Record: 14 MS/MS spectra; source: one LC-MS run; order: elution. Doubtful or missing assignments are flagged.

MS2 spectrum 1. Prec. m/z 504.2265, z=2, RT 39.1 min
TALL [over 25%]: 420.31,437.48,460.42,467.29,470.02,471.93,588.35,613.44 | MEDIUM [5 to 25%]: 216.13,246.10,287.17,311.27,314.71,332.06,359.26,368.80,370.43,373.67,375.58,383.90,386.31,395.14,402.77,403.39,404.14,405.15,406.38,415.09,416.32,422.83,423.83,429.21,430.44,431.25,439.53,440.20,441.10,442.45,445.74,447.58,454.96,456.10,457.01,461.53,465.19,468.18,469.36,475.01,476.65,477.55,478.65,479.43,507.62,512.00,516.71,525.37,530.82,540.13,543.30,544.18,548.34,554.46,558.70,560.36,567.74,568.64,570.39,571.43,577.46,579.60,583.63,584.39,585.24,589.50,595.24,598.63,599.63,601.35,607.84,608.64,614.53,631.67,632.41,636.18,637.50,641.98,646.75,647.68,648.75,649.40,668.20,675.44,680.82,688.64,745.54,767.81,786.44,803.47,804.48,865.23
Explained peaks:
460.42 → b_4
588.35 → b_6
420.31 → y_4
649.40 → y_7
461.53 → b_4 iso1
589.50 → b_6 iso1
246.10 → b_2
570.39 → b_6-H2O
675.44 → b_7
442.45 → b_4-H2O
359.26 → b_3
548.34 → y_6
786.44 → b_8-NH3
803.47 → b_8
632.41 → y_7-NH3
745.54 → y_8-NH3
Best candidate: NMITGASQAD, probability 95%
Monoisotopic mass: 1006.4390 Da; Cleavages seen: 6 of 9; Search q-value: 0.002; Precursor neutral mass: 1006.438 Da; Peptide ends: one end was not made by the enzyme

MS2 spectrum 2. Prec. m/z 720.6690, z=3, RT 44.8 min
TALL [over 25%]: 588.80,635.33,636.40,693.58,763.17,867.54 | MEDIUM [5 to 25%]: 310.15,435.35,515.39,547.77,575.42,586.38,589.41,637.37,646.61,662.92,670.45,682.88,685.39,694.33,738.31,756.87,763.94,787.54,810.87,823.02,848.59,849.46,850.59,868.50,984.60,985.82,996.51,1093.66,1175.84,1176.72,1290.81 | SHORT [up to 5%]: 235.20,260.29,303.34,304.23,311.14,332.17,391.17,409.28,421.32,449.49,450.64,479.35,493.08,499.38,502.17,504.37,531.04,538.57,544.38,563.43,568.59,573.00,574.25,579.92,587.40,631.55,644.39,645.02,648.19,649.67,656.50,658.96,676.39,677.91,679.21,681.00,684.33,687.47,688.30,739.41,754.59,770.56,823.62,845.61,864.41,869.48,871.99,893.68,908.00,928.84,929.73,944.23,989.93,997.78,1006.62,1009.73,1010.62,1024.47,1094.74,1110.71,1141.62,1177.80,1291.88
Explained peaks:
763.17 → y_14²⁺
635.33 → b_5
636.40 → b_5 iso1
1175.84 → y_11
515.39 → y_5
787.54 → b_13²⁺
685.39 → y_7
738.31 → b_12²⁺
586.38 → y_6
848.59 → y_8
1290.81 → y_12
1176.72 → y_11 iso1
984.60 → b_8
1291.88 → y_12 iso1
303.34 → y_3
587.40 → y_6 iso1
421.32 → a_3
Best candidate: YERADPHDPTEYVAPDGAR isolated at M+1, probability 99%
Monoisotopic mass: 2157.9716 Da; Cleavages seen: 8 of 18; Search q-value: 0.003; Organism: Haloferax volcanii; Precursor neutral mass: 2158.985 Da (M+1 peak)

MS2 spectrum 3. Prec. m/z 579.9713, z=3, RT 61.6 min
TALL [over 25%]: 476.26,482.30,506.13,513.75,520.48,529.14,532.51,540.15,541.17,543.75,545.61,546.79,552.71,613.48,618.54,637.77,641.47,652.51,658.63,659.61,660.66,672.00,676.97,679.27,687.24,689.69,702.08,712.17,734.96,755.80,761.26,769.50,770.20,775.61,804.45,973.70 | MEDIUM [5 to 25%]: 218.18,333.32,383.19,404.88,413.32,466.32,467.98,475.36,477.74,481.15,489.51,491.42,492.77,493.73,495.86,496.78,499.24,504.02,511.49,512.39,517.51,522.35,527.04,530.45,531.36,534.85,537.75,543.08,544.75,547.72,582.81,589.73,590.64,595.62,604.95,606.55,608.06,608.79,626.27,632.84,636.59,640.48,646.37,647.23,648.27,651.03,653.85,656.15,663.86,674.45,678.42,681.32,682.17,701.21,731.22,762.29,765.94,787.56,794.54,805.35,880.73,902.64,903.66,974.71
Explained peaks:
761.26 → b_14²⁺
476.26 → b_9²⁺
658.63 → y_6
676.97 → y_12²⁺
769.50 → y_14²⁺
543.75 → y_10²⁺
787.56 → y_7 or b_15-H2O²⁺
333.32 → y_3
218.18 → y_2
Best candidate: AEGKHELADEVLLDAK, probability 99%
Monoisotopic mass: 1736.8945 Da; Cleavages seen: 7 of 15; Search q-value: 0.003; Organism: Haloferax volcanii; Precursor neutral mass: 1736.892 Da; Peptide ends: one end was not made by the enzyme

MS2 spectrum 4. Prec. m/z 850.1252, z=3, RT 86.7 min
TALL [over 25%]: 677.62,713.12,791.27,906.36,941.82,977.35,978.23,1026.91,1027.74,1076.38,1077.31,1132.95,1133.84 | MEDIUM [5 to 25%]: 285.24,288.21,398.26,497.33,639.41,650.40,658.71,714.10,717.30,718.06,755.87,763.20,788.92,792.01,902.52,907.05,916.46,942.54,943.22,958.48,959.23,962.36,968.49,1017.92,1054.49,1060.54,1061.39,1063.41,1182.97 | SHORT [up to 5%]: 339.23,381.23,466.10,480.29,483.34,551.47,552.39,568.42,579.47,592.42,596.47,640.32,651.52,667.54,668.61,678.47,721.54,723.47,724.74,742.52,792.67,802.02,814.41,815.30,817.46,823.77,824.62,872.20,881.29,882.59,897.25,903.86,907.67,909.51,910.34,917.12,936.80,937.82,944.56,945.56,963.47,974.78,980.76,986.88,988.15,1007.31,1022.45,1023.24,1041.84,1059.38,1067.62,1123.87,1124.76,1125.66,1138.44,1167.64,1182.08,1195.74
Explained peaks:
1026.91 → y_19²⁺
977.35 → y_18²⁺
1132.95 → y_21²⁺
1076.38 → y_20²⁺
941.82 → y_17²⁺
791.27 → y_14²⁺
906.36 → y_16²⁺
713.12 → y_12²⁺
677.62 → y_11²⁺
1017.92 → y_19-H2O²⁺ or y_19-NH3²⁺
285.24 → b_3
968.49 → b_10
497.33 → b_5
398.26 → b_4
596.47 → b_6
667.54 → b_7
1195.74 → b_13
742.52 → y_6
Best candidate: NAVLVVAADDGVAPQTREHVFLAR, probability 99%
Monoisotopic mass: 2547.3558 Da; Cleavages seen: 10 of 23; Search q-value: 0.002; Organism: Haloferax volcanii; Precursor neutral mass: 2547.354 Da; Peptide ends: one end was not made by the enzyme

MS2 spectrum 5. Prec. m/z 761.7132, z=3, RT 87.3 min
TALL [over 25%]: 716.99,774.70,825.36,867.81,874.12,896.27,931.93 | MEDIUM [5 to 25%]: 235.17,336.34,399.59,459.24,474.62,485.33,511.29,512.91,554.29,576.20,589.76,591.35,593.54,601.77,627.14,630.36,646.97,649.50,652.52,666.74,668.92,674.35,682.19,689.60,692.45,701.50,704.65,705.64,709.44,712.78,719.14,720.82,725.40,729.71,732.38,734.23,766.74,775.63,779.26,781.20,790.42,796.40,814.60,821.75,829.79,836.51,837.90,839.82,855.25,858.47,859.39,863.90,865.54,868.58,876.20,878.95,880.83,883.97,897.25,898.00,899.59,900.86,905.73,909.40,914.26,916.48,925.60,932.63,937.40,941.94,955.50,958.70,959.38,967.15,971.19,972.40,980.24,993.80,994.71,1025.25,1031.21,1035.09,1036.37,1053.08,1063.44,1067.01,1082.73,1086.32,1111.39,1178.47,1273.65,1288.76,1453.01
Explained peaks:
896.27 → y_16²⁺ or y_7
931.93 → y_17²⁺
867.81 → y_15²⁺
774.70 → y_14²⁺
865.54 → b_17²⁺
967.15 → y_18²⁺
235.17 → b_2
Best candidate: SFDAAGWAPASDIPVDEKLHR isolated at M+1, probability 98%
Monoisotopic mass: 2281.1127 Da; Cleavages seen: 6 of 20; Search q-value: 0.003; Precursor neutral mass: 2282.118 Da (M+1 peak)

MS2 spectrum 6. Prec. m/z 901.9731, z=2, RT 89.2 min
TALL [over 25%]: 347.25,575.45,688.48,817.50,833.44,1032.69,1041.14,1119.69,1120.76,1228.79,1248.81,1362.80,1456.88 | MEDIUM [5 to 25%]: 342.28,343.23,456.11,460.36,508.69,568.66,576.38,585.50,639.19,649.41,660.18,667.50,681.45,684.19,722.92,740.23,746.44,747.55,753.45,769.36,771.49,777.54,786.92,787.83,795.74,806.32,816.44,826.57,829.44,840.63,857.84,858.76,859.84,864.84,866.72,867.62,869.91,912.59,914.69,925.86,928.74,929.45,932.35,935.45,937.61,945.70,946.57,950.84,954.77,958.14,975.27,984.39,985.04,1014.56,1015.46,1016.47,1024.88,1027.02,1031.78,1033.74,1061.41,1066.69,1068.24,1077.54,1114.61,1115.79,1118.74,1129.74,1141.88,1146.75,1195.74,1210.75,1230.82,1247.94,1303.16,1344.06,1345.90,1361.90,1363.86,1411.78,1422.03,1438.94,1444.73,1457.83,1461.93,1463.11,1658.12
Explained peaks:
1119.69 → y_10
1362.80 → y_12
1032.69 → y_9
1120.76 → y_10 iso1
1228.79 → b_11
575.45 → y_5
817.50 → y_7
1456.88 → b_13
688.48 → y_6
347.25 → y_3
1248.81 → y_11
945.70 → y_8
1363.86 → y_12 iso1
460.36 → y_4
667.50 → b_6-NH3
1115.79 → b_10
1033.74 → y_9 iso1
1457.83 → b_13 iso1
1461.93 → y_13
1438.94 → b_13-H2O
753.45 → b_7-H2O
771.49 → b_7
946.57 → y_8 iso1
342.28 → b_3
576.38 → y_5 iso1
1210.75 → b_11-H2O
1463.11 → y_13 iso1
1345.90 → y_12-NH3
840.63 → b_8-H2O
Best candidate: VLEVNESSQQ[+0.9840]IDLSIK, probability 65%; or VLEVNESSQ[+0.9840]QIDLSIK, probability 30%
The site of the modification is ambiguous.
Organism: Haloferax volcanii; Precursor neutral mass: 1801.932 Da

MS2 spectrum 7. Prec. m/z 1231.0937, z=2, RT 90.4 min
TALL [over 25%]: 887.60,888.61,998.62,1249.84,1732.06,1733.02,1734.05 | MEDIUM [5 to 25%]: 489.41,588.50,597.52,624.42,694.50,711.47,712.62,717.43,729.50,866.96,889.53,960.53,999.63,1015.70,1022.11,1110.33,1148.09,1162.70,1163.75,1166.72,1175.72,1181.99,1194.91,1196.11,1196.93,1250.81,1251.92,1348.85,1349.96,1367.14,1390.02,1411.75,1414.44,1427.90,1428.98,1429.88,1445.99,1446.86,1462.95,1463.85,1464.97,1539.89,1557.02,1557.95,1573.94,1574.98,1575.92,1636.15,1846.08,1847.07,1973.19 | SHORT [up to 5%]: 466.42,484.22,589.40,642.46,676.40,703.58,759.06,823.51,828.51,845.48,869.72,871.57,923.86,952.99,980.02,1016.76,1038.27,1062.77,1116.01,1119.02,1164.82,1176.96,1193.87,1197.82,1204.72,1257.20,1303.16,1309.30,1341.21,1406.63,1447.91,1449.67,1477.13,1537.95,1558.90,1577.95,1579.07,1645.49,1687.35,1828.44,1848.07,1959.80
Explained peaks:
887.60 → y_9
1733.02 → y_17
1734.05 → y_17 iso1
888.61 → y_9 iso1
998.62 → b_10
1249.84 → y_12
1162.70 → y_11
1250.81 → y_12 iso1
1015.70 → y_10
1847.07 → y_18
1557.02 → b_15-H2O
1575.92 → b_15 iso1
1429.88 → b_14-NH3
711.47 → b_7-H2O
1348.85 → y_13
1574.98 → b_15
1557.95 → b_15-H2O iso1
588.50 → y_6
1428.98 → b_14-H2O
729.50 → b_7
866.96 → y_17²⁺
489.41 → y_5
1349.96 → y_13 iso1
1463.85 → y_14
1163.75 → y_11 iso1
1110.33 → y_22²⁺
597.52 → b_6-H2O
1973.19 → b_19
999.63 → b_10 iso1
1464.97 → y_14 iso1
703.58 → y_7
1016.76 → y_10 iso1
589.40 → y_6 iso1
1848.07 → y_18 iso1
Best candidate: IETGTLNPGDN[+0.9840]VSFQPSDVGGEVK, probability 70%; or IETGTLNPGDNVSFQ[+0.9840]PSDVGGEVK, probability 15%
The site of the modification is ambiguous.
Precursor neutral mass: 2460.173 Da

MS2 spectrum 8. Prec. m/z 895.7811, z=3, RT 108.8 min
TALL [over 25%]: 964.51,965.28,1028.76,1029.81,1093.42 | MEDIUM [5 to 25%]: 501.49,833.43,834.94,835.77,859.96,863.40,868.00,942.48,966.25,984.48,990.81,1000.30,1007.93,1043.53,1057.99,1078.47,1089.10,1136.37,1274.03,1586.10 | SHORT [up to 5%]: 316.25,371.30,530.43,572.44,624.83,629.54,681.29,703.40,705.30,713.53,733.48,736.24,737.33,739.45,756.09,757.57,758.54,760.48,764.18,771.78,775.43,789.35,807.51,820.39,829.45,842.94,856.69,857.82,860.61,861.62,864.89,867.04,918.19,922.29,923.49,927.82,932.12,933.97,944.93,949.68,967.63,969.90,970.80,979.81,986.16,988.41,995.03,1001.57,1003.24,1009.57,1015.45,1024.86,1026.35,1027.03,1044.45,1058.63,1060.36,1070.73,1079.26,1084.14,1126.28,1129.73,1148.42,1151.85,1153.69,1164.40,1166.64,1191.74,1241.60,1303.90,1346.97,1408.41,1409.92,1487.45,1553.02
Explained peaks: no ion series assigned
Best candidate: unknown
Precursor neutral mass: 2684.321 Da

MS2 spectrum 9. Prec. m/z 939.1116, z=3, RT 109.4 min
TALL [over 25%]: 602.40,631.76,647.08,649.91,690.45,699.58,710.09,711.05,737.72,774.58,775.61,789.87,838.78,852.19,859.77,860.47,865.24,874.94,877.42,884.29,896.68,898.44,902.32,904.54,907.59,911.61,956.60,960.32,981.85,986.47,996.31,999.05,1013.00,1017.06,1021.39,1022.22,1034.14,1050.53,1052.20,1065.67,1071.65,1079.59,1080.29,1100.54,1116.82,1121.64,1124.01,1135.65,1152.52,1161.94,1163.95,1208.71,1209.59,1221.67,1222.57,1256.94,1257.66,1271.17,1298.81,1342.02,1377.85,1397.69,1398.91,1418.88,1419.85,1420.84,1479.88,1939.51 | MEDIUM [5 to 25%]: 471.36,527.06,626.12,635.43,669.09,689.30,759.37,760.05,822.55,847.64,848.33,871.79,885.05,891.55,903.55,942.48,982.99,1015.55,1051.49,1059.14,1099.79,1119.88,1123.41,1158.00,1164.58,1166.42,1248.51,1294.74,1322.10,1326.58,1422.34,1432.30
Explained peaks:
710.09 → y_13²⁺
1397.69 → b_12
1418.88 → y_13
1419.85 → y_13 iso1
774.58 → y_7
1208.71 → y_11
896.68 → y_24³⁺
1050.53 → y_9
649.91 → b_11²⁺
1121.64 → y_10
1135.65 → b_10
1256.94 → b_23²⁺
775.61 → y_7 iso1
1209.59 → y_11 iso1
699.58 → b_12²⁺ or y_6-H2O
602.40 → y_5
1298.81 → b_11
1164.58 → b_21²⁺
891.55 → y_16²⁺
471.36 → y_4-NH3
1051.49 → y_9 iso1
1294.74 → y_23²⁺
848.33 → b_15²⁺ or b_7
759.37 → y_14²⁺
Best candidate: QVRFN[+0.9840]SDDATYVPISAFEGDNIAER, probability 60%; or Q[+0.9840]VRFNSDDATYVPISAFEGDNIAER, probability 30%
The site of the modification is ambiguous.
Precursor neutral mass: 2814.313 Da

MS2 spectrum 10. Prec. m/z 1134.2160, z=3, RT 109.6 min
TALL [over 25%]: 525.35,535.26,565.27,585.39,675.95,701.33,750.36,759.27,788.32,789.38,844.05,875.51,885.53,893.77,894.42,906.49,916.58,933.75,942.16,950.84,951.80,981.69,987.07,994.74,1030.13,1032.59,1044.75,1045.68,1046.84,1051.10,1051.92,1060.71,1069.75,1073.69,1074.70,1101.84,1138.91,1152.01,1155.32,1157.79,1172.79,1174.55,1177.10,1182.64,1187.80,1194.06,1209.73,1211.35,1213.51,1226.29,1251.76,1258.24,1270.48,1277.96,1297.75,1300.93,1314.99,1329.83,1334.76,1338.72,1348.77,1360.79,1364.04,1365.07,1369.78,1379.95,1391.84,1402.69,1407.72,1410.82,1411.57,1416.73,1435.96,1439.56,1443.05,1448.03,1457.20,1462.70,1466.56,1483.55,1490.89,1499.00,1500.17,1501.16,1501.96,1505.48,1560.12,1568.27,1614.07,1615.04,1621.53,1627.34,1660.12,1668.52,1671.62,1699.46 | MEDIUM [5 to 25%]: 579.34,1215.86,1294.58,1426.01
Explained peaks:
844.05 → b_16²⁺
893.77 → b_17²⁺
1073.69 → y_10
950.84 → b_18²⁺
1213.51 → b_23²⁺
1402.69 → y_13
1074.70 → y_10 iso1
1627.34 → b_31²⁺
701.33 → b_13²⁺
1172.79 → y_11
933.75 → y_18-H2O²⁺
1407.72 → y_26²⁺
579.34 → b_11²⁺
Best candidate: GARGEDAYSHLDEDGLVN[+0.9840]PETVVDENSVLLGK isolated at M+1, probability 55%; or GARGEDAYSHLDEDGLVNPETVVDENSVLLGK isolated at M+2, probability 30%
The 1 Da shift has two readings: isotope or deamidation.
Precursor neutral mass: 3399.626 Da (M+1 peak)

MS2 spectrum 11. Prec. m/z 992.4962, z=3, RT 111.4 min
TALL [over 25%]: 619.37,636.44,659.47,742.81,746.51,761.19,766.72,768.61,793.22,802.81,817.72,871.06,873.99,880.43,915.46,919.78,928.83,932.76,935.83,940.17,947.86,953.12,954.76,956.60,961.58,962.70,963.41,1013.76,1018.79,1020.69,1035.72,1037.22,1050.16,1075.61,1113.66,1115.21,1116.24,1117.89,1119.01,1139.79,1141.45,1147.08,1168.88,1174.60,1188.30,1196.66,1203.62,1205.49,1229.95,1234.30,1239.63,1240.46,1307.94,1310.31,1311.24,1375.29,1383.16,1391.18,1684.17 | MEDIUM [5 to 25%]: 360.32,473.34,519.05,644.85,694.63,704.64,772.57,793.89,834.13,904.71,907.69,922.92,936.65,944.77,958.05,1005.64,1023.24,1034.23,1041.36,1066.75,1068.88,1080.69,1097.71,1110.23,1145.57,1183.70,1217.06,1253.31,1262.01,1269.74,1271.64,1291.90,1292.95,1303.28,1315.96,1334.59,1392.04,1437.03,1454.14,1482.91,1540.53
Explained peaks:
1141.45 → y_21²⁺
1375.29 → y_25²⁺
961.58 → y_10
956.60 → y_18²⁺
1205.49 → y_22²⁺
659.47 → y_6
636.44 → y_12²⁺
746.51 → y_7
962.70 → y_10 iso1
793.22 → y_15²⁺
817.72 → y_8
904.71 → y_9
360.32 → y_3
473.34 → y_4
1292.95 → b_11
694.63 → b_6
1271.64 → y_12
Best candidate: LLEPIQN[+0.9840]VRIDVPSEYM[+15.9949]GSASGEIQGR, probability 60%; or LLEPIQ[+0.9840]NVRIDVPSEYM[+15.9949]GSASGEIQGR, probability 20%
The site of the modification is ambiguous.
Organism: Haloferax volcanii; Precursor neutral mass: 2974.467 Da

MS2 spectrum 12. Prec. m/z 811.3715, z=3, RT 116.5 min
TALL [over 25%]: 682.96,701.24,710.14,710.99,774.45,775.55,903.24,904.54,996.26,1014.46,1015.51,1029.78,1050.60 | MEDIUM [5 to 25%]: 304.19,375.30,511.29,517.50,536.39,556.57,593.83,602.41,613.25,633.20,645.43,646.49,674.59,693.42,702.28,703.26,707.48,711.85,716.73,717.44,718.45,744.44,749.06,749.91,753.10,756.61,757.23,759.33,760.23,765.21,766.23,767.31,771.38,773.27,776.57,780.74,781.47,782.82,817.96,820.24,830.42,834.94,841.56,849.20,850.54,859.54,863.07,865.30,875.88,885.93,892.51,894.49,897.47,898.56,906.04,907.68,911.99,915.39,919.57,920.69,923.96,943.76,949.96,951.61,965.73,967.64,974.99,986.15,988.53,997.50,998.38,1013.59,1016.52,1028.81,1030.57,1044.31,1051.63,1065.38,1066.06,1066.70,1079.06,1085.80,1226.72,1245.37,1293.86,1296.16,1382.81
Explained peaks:
1014.46 → b_9
710.14 → y_13²⁺
774.45 → y_7
1029.78 → b_19²⁺
775.55 → y_7 iso1
682.96 → b_13-H2O²⁺
1015.51 → b_9 iso1
1050.60 → y_9
915.39 → b_8
1051.63 → y_9 iso1
759.33 → y_14²⁺
602.41 → y_5
375.30 → y_3
304.19 → y_2
717.44 → y_6
1382.81 → b_13
897.47 → b_8-H2O
1085.80 → y_20²⁺
Best candidate: FN[+0.9840]SDDATYVPISAFEGDNIAER, probability 80%
Precursor neutral mass: 2431.093 Da

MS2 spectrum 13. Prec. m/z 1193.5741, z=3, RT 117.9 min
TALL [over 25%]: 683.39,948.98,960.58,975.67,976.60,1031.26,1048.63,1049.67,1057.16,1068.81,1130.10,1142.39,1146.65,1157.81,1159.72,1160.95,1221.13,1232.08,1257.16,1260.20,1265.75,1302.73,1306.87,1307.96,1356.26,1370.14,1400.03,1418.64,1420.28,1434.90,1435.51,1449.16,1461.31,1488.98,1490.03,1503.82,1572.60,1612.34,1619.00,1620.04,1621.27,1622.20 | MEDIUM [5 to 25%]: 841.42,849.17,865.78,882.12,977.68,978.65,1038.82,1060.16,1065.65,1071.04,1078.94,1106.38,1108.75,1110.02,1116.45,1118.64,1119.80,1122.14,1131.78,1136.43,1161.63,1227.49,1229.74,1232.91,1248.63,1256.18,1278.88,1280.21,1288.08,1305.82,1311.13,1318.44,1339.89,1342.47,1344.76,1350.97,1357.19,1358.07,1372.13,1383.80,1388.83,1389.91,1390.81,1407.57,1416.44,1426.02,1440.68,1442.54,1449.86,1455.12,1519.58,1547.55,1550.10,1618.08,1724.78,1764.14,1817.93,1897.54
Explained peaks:
1418.64 → y_11
1048.63 → y_8
1619.00 → y_13
1265.75 → b_22²⁺
960.58 → b_9
683.39 → y_5
1146.65 → b_10
1620.04 → y_13 iso1
1388.83 → b_12
1390.81 → b_24²⁺
1389.91 → b_12 iso1
1038.82 → y_17²⁺
1305.82 → y_10
1078.94 → y_27³⁺
Best candidate: TNERSAATEWLENDTIQSLLKEHLDETDYR isolated at M+1, probability 30%; or TNERSAATEWLEN[+0.9840]DTIQSLLKEHLDETDYR, probability 10%; or TNERSAATEWLENDTIQ[+0.9840]SLLKEHLDETDYR, probability 5%
Precursor neutral mass: 3577.700 Da (M+1 peak)

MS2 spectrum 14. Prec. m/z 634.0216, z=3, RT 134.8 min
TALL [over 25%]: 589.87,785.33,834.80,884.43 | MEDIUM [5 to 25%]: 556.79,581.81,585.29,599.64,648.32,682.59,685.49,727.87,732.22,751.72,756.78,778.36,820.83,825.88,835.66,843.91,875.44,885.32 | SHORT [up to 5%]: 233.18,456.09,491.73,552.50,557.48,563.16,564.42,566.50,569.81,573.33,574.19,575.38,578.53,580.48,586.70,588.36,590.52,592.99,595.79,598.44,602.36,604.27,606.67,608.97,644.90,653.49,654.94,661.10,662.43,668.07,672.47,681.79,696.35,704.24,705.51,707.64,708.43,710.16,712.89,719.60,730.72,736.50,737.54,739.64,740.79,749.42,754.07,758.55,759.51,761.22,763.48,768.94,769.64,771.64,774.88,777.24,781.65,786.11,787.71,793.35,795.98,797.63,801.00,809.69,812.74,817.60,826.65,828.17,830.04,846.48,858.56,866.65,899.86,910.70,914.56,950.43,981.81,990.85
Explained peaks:
834.80 → b_16²⁺
884.43 → b_17²⁺
785.33 → b_15²⁺
727.87 → b_14²⁺
825.88 → b_16-H2O²⁺ or b_16-NH3²⁺
910.70 → b_9
Best candidate: TLGIGELIIAVNKMDVVD, probability 95%
Monoisotopic mass: 1899.0387 Da; Cleavages seen: 5 of 17; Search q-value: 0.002; Precursor neutral mass: 1899.043 Da; Peptide ends: one end was not made by the enzyme

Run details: Derived from Haloferax volcanii. Nickel-chelating Sepharose affinity eluates dialyzed, trypsin digested, C18 desalted; nanoLC on 50 cm C18 column, Orbitrap Velos Pro, data-dependent CID or HCD MS/MS; Proteome Discoverer SEQUEST search. Recorded for this sample: material: cytoplasmic extract, nickel affinity eluate; extract: His6-tag co-affinity isolation, tryptic digest. Enzyme used for proteolysis: trypsin. Mass spectrometer: LTQ Orbitrap Velos. Fragmentation method: CID. Low-resolution MS/MS; allow 0.5 m/z on fragment masses.